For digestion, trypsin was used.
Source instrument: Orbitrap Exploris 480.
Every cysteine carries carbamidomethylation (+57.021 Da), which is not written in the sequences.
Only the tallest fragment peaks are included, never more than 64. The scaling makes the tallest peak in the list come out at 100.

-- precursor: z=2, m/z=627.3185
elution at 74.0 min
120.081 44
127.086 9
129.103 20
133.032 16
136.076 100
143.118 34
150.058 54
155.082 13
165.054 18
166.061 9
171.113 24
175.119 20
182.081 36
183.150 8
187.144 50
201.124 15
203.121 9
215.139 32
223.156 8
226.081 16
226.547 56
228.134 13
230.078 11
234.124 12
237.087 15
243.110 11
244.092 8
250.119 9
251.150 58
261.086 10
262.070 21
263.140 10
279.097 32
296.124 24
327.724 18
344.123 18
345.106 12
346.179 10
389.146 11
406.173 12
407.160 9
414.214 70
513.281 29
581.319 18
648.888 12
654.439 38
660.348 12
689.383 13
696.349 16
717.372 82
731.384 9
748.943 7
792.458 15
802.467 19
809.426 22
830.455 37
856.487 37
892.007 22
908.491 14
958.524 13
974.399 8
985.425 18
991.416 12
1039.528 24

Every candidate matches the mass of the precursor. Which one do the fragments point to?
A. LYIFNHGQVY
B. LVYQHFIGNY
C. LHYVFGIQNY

C, namely LHYVFGIQNY. Matched b and y fragment ions: 1 for A, 3 for B and 8 for C.

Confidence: 99%
Peak labels: immonium F = 120.081, immonium Y = 136.076, y_1 = 182.081, a_2 = 223.156, b_2 = 251.150, y_2-NH3 = 279.097, y_2 = 296.124, y_3-H2O = 406.173, y_3-NH3 = 407.160, b_3 = 414.214, b_4 = 513.281, b_5 = 660.348, b_6 = 717.372, a_7 = 802.467, b_7 = 830.455